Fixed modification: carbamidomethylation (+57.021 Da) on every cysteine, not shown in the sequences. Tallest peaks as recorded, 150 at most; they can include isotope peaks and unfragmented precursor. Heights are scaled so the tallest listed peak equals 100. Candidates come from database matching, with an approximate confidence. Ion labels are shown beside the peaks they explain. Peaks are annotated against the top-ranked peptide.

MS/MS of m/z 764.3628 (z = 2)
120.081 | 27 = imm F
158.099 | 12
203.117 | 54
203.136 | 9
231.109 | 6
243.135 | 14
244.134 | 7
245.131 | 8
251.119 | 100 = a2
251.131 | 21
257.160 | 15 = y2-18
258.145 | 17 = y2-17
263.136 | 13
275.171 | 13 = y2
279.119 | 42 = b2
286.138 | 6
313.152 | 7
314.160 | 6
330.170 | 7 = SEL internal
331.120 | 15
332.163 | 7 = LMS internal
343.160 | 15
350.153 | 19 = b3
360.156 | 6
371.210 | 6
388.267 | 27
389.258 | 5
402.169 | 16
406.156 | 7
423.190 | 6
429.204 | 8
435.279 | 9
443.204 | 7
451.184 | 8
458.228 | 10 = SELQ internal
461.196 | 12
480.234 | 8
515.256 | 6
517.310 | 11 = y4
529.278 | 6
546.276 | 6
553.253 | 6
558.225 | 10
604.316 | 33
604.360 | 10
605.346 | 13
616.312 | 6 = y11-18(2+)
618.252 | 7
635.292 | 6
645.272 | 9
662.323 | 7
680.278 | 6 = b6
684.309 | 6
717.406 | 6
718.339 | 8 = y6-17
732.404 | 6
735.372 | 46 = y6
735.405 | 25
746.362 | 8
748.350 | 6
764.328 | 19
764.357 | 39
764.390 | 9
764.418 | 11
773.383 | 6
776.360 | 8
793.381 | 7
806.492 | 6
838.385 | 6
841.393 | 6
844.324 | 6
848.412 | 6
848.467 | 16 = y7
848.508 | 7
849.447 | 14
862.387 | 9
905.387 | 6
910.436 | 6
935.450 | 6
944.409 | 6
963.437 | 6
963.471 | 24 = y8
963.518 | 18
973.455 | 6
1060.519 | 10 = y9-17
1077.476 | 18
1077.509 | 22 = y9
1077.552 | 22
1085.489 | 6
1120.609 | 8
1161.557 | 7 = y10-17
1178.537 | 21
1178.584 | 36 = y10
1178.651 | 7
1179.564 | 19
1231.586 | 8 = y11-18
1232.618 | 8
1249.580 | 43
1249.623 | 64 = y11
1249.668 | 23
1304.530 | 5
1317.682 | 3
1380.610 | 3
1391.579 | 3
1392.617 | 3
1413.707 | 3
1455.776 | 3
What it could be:
1. FMATNDLMSELQK, almost certain
Monoisotopic mass: 1526.7109 Da
Precursor error: +0.1 ppm
Intensity explained: 37%
Observed mass: 1526.711 Da

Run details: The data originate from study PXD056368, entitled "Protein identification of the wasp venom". Sample details: organism: Vespa mandarinia; material: venom sac (female wasp); extract: acetone-precipitated protein, SDS-PAGE in-gel tryptic digest. Proteins were digested with trypsin. Run on TripleTOF 5600+.